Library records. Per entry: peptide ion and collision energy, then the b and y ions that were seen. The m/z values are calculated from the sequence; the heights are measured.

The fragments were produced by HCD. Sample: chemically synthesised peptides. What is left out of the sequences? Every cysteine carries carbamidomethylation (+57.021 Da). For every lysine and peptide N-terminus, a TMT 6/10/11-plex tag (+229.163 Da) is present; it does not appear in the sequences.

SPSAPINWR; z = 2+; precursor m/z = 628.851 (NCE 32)
175.119 39 "y1"
317.202 81 "b1"
343.193 1 "y5++"
361.198 9 "y2"
414.255 2 "b2"
470.754 4 "y8++"
475.241 3 "y3"
501.287 10 "b3"
572.324 42 "b4"
669.377 5 "b5"
685.378 18 "y5"
756.415 6 "y6"
782.461 20 "b6"
843.447 7 "y7"
896.504 35 "b7"
940.500 100 "y8"
1082.583 14 "b8"

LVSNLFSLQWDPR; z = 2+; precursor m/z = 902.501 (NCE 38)
175.119 13 "y1"
272.172 100 "y2"
343.254 13 "b1"
442.323 7 "b2"
529.355 3 "b3"
643.398 8 "b4"
756.482 7 "b5"
903.550 7 "b6"
990.582 3 "b7"
1103.666 1 "b8"
1231.725 1 "b9"
1532.831 2 "b11"

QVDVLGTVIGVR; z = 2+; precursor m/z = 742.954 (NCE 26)
175.119 31 "y1"
358.229 50 "b1"
457.297 25 "b2"
572.324 100 "b3"
671.393 19 "b4"
701.430 19 "y7"
784.477 25 "b5"
814.515 19 "y8"
841.498 6 "b6"
913.583 88 "y9"
942.546 6 "b7"
1028.610 31 "y10"
1041.614 12 "b8"
1127.678 38 "y11"
1154.698 12 "b9"
1310.788 19 "b11"

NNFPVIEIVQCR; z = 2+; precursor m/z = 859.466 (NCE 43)
175.119 38 "y1"
335.150 16 "y2"
344.213 73 "b1"
458.256 100 "b2"
463.208 13 "y3"
562.277 12 "y4"
605.324 62 "b3"
675.361 22 "y5"
702.377 9 "b4"
801.446 35 "b5"
804.403 8 "y6"
914.530 11 "b6"
917.487 8 "y7"
1016.556 5 "y8"
1043.572 16 "b7"
1113.609 26 "y9"
1156.656 2 "b8"
1260.677 5 "y10"
1374.720 3 "y11"